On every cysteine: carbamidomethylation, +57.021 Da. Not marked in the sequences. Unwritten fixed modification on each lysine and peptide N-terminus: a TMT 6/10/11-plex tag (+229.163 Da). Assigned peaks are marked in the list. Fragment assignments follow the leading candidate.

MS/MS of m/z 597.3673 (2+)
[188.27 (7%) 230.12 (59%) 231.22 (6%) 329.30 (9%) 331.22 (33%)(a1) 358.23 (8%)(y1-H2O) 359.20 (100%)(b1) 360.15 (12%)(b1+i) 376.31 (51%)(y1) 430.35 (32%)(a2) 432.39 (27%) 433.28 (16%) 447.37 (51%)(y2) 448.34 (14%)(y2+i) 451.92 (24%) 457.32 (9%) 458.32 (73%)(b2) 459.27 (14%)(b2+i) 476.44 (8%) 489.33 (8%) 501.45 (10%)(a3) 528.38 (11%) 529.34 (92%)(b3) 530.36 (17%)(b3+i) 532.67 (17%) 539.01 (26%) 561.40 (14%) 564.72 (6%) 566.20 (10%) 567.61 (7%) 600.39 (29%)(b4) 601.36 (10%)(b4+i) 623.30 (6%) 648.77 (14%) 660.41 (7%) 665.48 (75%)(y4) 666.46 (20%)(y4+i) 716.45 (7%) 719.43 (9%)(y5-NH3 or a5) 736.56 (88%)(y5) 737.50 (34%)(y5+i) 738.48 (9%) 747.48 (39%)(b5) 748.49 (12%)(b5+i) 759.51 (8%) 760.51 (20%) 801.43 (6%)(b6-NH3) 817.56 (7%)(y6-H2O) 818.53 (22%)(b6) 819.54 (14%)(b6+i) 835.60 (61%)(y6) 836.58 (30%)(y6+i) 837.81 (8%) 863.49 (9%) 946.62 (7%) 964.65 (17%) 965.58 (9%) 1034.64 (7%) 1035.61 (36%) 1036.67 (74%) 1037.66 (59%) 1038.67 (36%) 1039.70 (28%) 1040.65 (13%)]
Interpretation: EVAAFAK
Confidence: secure, 98%
Mods: only the fixed ones
Monoisotopic mass: 1192.7222 Da
Share of listed intensity explained: 60%
Bond coverage: 6 of 6
Species: Pelagomonas calceolata
Neutral mass: 1192.720 Da

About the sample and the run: This one is from Pelagomonas calceolata. The proteins underwent trypsin digestion. The fragmentation method was CID, and the measurements were made on LTQ Orbitrap Velos. Expect fragment mass errors of up to 0.5 m/z.